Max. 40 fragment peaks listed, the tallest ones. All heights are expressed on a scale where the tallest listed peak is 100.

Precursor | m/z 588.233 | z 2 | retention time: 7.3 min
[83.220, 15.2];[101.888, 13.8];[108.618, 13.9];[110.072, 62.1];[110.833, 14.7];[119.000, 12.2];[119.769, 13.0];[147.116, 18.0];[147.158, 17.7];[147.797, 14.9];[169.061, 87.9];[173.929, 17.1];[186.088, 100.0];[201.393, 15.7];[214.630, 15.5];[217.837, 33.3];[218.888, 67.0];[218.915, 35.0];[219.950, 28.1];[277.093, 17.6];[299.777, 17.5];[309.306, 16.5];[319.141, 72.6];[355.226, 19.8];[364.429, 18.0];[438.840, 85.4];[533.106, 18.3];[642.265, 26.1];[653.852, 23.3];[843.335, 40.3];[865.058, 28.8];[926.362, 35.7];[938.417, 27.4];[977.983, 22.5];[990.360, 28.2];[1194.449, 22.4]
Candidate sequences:
1. GQM(+15.99)SNGEHHY | 0.90
Molecular formula: C47H66N16O18S
Theoretical neutral mass: 1174.4462 Da
Intensity explained: 35%
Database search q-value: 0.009
From protein: YTH domain-containing family protein 3 (YTHDF3, Q7Z739)
Residues: 91-100
Species: Homo sapiens
Precursor neutral mass: 1174.451 Da
Interpreted peaks: 319.14 y2 +HY, 642.27 y5 +GEH, 843.34 y7 +SN, 186.09 b2 +GQ, 169.06 b2-NH3, 110.07 immonium H

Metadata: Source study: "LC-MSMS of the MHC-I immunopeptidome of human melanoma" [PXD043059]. Sample source (organism): Homo sapiens. Prep note: protease digestion skipped. The measurements were made on orbitrap.